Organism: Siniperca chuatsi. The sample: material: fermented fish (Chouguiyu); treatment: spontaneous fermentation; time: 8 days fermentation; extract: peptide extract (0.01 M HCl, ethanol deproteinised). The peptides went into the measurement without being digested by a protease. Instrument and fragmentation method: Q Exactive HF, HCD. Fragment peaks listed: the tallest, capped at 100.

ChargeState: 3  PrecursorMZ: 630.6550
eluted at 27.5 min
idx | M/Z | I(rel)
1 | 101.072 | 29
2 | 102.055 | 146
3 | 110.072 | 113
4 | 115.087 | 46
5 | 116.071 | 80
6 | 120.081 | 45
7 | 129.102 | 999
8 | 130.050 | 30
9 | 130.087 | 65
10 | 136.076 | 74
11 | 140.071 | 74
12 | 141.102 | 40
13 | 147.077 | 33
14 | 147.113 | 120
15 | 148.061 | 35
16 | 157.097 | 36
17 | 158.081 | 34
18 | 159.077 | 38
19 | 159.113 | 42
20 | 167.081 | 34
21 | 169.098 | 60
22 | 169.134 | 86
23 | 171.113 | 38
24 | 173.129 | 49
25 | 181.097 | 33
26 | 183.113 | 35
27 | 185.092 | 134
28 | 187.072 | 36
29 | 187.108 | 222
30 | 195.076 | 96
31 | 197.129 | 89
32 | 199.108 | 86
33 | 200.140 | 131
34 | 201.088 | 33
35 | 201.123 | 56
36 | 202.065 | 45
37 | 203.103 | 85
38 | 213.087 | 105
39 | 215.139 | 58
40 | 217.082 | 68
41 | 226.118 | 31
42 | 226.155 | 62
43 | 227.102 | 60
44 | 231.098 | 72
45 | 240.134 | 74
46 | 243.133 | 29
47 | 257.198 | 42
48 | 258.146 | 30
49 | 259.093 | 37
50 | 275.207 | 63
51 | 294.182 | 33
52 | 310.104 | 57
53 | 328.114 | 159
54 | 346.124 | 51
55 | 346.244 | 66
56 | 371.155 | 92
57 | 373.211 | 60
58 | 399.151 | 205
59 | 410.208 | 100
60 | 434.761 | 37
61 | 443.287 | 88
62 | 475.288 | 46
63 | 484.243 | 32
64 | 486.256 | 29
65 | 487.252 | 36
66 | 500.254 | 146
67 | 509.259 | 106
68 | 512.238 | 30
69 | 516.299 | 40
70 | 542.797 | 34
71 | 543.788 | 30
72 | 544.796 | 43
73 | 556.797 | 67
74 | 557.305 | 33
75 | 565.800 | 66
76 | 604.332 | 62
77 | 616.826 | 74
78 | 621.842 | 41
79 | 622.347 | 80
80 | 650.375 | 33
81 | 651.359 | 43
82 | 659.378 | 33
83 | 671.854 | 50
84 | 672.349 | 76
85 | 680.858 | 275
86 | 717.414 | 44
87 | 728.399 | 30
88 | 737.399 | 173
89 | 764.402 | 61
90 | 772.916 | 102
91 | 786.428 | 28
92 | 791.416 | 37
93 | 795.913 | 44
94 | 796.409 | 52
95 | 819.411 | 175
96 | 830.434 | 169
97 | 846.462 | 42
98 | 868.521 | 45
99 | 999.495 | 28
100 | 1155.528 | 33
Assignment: ETDAIQRTEELEEAKK 0.99
Chemical formula: C78H132N22O32
Stretches of unproven order: E1-T2, R7-E9
Peaks accounted for: 101.072 [immonium Q], 102.055 [a1], 129.102 [y1-H2O], 130.087 [y1-NH3], 147.113 [y1], 203.103 [a2], 213.087 [b2-H2O], 231.098 [b2], 257.198 [y2-H2O], 275.207 [y2], 328.114 [b3-H2O], 346.124 [b3], 346.244 [y3], 399.151 [b4-H2O], 475.288 [y4], 512.238 [b5-H2O], 604.332 [y5], 616.826 [y10^2], 671.854 [y11-H2O^2], 672.349 [y11-NH3^2], 680.858 [y11^2], 717.414 [y6], 728.399 [y12-H2O^2], 737.399 [y12^2], 764.402 [y13-NH3^2], 772.916 [y13^2], 830.434 [y14^2], 846.462 [y7], 1155.528 [b10-H2O]